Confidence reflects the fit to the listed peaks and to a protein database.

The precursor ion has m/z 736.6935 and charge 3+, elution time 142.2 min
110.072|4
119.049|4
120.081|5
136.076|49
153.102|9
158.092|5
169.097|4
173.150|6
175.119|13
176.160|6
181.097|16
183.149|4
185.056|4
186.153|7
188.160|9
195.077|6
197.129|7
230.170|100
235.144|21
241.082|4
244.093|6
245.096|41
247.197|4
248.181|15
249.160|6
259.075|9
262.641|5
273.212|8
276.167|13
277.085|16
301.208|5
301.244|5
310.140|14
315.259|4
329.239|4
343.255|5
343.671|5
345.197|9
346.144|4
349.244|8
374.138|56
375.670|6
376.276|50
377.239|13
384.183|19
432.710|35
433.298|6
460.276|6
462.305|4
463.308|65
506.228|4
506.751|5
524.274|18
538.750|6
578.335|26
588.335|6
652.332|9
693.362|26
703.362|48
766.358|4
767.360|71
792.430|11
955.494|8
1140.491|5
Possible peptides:
* [+229.1629]-FM[+15.9949]QDPM[+15.9949]EIYVDDSK[+229.1629] (prob. 99%)
Molecular formula: C91[13C]8H152N18[15N]2O32S2 | Monoisotopic mass: 2207.0532 Da | Error: +2.5 ppm | Bond coverage: 11 of 13 | Measured neutral mass: 2207.059 Da | Stretches of unproven order: P5-E7
Annotation: 376.276: y1, 463.308: y2, 578.335: y3, 693.362: y4, 792.430: y5, 955.494: y6, 377.239: b1, 524.274: b2, 652.332: b3, 767.360: b4, 1140.491: b7, 460.276: b2-CH4SO, 588.335: b3-CH4SO, 703.362: b4-CH4SO, 349.244: a1, 374.138: internal PM[+15.9949]E, 120.081: immonium F, 136.076: immonium Y, 230.170: intact tag

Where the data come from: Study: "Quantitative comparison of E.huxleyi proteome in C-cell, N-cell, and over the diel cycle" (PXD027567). The sample originates from Emiliania huxleyi. The protein sample was treated with trypsin for digestion. Acquisition details: instrument Q Exactive HF, fragmentation HCD.